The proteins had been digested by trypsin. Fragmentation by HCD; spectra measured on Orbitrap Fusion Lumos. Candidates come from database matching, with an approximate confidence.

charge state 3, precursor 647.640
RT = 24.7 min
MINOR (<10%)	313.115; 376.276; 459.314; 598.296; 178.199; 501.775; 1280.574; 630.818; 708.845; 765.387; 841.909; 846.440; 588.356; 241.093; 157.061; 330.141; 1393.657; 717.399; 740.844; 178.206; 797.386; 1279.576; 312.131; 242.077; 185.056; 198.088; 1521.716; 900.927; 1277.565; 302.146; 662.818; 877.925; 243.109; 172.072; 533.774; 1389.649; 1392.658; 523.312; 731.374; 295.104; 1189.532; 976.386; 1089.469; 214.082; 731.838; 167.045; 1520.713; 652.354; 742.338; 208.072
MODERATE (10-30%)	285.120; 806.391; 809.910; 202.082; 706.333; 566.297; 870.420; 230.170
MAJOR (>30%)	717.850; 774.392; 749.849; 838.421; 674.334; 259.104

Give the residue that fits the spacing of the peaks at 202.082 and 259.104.
The distance between the peaks is 57.022, which fits the residue mass of glycine (G), 57.021.

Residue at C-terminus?
Lysine, symbol K.

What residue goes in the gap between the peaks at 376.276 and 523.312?
With a residue mass of 147.035, methionine (M) with oxidation matches the gap of 147.036.

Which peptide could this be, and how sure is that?
- SNGALSSEEREEEM(ox)K(tmt) (99%)

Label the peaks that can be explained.
y1 at 376.276; y2 at 523.312; y3 at 652.354; y6^2 at 533.774; y7^2 at 598.296; y8^2 at 662.818; y9^2 at 706.333; y10^2 at 749.849; y11^2 at 806.391; y12^2 at 841.909; y13^2 at 870.420; b2 at 202.082; b3 at 259.104; b4 at 330.141; y2-64 at 459.314; y3-64 at 588.356; y4-64 at 717.399; y5-64 at 846.440; y6-64^2 at 501.775; y7-64^2 at 566.297; y8-64^2 at 630.818; y9-18 at 1393.657; y9-64^2 at 674.334; y10-64^2 at 717.850; y10-18^2 at 740.844; y11-64^2 at 774.392; y11-18^2 at 797.386; y12-64^2 at 809.910; y13-64^2 at 838.421; b2-17 at 185.056; b3-18 at 241.093; b3-17 at 242.077; b4-18 at 312.131; b4-17 at 313.115; a4 at 302.146; internal-NGA at 243.109; tag ion at 230.170

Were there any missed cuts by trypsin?
The count is 1, after R10.